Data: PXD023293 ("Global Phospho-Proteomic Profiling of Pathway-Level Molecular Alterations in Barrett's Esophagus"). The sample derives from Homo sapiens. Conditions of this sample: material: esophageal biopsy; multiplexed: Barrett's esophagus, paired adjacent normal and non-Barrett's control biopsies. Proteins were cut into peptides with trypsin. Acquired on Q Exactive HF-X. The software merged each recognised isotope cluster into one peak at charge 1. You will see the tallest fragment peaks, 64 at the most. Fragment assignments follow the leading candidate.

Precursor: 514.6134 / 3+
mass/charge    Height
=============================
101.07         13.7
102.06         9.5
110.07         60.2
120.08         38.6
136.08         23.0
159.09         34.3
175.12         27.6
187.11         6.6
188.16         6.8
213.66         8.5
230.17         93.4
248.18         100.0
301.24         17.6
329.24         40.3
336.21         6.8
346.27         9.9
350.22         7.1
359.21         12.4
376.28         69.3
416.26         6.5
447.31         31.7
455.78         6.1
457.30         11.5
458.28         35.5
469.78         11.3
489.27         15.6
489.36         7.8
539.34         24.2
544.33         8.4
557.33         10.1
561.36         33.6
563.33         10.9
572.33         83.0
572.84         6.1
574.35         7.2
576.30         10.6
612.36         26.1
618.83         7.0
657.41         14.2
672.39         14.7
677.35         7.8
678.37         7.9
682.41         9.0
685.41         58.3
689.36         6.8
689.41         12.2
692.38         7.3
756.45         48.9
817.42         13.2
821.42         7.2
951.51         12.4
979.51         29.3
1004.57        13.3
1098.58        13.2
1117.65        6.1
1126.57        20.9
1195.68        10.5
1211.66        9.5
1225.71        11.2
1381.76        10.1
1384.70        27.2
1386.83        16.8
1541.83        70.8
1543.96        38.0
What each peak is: y1 +R at 175.12, y3 +LQ at 416.26, y4 +F at 563.33, y5 +E at 692.38, y6 +E at 821.42, b3 +[+229.1629]-STR at 574.35, b6 +FEE at 979.51, b7 +F at 1126.57, b3-NH3 at 557.33, a6 at 951.51, a7 at 1098.58, prec at 1541.83, immonium Q at 101.07, immonium E at 102.06, immonium F at 120.08, cleaved tag at 230.17
Shortlist:
1) [+229.1629]-STRFEEFLQR, 90%
PTMs: a TMT 6/10/11-plex tag on the N-terminus
Chemical formula: C66[13C]4H109N18[15N]O20
Calculated mass: 1540.8201 Da
Precursor mass error: -1.1 ppm
Matched intensity: 26%
Bond coverage: 6 of 9
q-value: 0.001
Species: Homo sapiens
Stretches of unproven order: S1-R3, L8-Q9